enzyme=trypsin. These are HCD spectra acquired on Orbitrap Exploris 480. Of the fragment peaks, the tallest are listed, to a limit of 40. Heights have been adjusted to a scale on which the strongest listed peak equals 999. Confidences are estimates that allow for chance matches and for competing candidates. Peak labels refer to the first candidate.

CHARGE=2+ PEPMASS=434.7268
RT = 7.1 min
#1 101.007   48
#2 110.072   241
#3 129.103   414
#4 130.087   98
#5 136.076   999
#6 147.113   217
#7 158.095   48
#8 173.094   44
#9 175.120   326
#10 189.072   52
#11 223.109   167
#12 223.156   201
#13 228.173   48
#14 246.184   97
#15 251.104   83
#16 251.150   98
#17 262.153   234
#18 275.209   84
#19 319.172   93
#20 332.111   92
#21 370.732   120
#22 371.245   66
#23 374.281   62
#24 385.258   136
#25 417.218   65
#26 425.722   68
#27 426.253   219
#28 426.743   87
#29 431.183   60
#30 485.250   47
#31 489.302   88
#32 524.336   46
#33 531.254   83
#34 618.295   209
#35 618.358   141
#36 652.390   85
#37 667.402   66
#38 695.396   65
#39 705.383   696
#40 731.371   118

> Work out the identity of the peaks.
[(147.11, "y1"), (275.21, "y2"), (374.28, "y3"), (489.30, "y4"), (705.38, "y6"), (251.10, "b2"), (129.10, "y1-H2O"), (130.09, "y1-NH3"), (223.11, "a2"), (425.72, "prec-H2O^2+"), (228.17, "VK internal"), (332.11, "SED internal"), (136.08, "imm Y")]

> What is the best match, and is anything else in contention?
- YSEDVKK - high

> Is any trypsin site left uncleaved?
Yes: after K6 (1 in all).

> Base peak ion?
m/z 136.076 is assigned as imm Y, that is, the immonium ion of tyrosine.